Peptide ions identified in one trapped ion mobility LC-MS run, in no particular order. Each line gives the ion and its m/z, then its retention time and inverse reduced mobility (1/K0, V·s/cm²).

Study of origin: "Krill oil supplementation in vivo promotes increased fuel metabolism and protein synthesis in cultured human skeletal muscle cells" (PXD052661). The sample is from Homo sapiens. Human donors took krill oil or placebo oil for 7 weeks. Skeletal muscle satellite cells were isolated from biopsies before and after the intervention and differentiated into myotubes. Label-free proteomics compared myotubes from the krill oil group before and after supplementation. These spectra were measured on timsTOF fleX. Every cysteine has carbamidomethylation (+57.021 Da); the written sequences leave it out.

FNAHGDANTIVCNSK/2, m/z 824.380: 12.5 min, 1/K0 0.971
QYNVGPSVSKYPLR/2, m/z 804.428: 19.8 min, 1/K0 0.982
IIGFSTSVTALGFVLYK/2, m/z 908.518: 56.4 min, 1/K0 1.024
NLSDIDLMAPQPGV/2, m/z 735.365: 44.7 min, 1/K0 0.903
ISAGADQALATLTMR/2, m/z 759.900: 33.3 min, 1/K0 0.929
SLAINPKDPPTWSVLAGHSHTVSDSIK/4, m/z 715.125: 30.6 min, 1/K0 0.877
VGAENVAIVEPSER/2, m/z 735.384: 21.6 min, 1/K0 0.888
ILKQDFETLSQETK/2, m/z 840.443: 21.7 min, 1/K0 0.982
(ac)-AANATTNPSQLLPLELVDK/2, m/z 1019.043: 55.5 min, 1/K0 1.114
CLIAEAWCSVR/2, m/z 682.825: 32.9 min, 1/K0 0.879
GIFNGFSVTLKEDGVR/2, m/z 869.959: 35.8 min, 1/K0 1.028
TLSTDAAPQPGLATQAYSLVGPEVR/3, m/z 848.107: 40.0 min, 1/K0 0.957
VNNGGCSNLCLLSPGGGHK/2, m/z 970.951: 19.8 min, 1/K0 1.059
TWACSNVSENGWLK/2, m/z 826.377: 29.2 min, 1/K0 0.962
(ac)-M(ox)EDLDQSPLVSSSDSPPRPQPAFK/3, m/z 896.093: 32.3 min, 1/K0 0.920
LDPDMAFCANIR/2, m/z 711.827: 31.7 min, 1/K0 0.889
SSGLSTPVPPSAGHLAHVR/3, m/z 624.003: 19.6 min, 1/K0 0.858
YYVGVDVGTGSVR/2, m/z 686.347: 25.0 min, 1/K0 0.871
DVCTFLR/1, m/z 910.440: 24.9 min, 1/K0 1.257
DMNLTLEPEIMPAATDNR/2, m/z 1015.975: 43.0 min, 1/K0 1.049
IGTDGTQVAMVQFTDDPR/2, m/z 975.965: 32.1 min, 1/K0 1.029
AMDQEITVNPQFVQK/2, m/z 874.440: 28.7 min, 1/K0 0.988
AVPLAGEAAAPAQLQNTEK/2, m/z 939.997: 25.3 min, 1/K0 1.045
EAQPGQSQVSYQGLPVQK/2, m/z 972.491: 21.7 min, 1/K0 1.022
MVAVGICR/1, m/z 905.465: 18.0 min, 1/K0 1.270
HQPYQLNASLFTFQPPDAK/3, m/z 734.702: 38.4 min, 1/K0 0.904
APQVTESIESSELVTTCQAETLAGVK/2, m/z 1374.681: 39.4 min, 1/K0 1.245
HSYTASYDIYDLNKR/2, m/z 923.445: 20.4 min, 1/K0 1.037
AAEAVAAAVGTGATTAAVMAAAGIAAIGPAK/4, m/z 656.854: 57.9 min, 1/K0 0.890
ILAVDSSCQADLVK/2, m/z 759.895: 25.7 min, 1/K0 0.953
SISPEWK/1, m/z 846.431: 15.8 min, 1/K0 1.206
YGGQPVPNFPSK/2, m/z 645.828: 21.1 min, 1/K0 0.859
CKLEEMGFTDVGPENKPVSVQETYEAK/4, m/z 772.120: 27.9 min, 1/K0 0.915
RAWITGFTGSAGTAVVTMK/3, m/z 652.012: 33.2 min, 1/K0 0.892
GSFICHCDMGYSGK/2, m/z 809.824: 16.5 min, 1/K0 0.943
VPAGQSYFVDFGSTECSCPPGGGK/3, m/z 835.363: 32.3 min, 1/K0 0.924
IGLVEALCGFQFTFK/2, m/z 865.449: 56.7 min, 1/K0 0.992
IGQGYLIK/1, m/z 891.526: 19.1 min, 1/K0 1.258
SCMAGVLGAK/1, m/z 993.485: 17.3 min, 1/K0 1.271
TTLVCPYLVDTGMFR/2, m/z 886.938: 45.0 min, 1/K0 0.996
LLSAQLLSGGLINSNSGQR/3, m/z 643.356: 40.1 min, 1/K0 0.860
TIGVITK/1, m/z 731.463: 13.5 min, 1/K0 1.125
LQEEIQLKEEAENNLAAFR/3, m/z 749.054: 32.9 min, 1/K0 0.852
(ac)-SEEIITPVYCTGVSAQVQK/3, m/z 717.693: 39.4 min, 1/K0 0.889
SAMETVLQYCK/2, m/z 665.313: 25.3 min, 1/K0 0.869
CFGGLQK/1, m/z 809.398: 11.8 min, 1/K0 1.175
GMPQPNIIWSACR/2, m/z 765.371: 33.3 min, 1/K0 0.917
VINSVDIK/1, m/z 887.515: 15.1 min, 1/K0 1.253
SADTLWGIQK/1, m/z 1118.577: 25.2 min, 1/K0 1.270
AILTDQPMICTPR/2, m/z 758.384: 29.2 min, 1/K0 0.956
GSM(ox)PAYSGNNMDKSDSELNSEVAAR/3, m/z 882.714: 18.0 min, 1/K0 0.884
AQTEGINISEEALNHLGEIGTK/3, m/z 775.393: 37.0 min, 1/K0 0.863
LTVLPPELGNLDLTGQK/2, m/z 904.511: 47.9 min, 1/K0 1.003
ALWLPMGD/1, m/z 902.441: 48.3 min, 1/K0 1.262
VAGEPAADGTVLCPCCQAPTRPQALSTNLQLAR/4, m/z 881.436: 32.9 min, 1/K0 0.974
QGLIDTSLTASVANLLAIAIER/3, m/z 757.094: 65.4 min, 1/K0 0.940
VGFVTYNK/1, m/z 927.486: 16.9 min, 1/K0 1.269
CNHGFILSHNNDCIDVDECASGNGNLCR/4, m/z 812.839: 23.9 min, 1/K0 0.924
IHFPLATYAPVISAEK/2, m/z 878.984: 37.6 min, 1/K0 0.996
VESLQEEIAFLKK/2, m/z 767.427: 32.1 min, 1/K0 0.958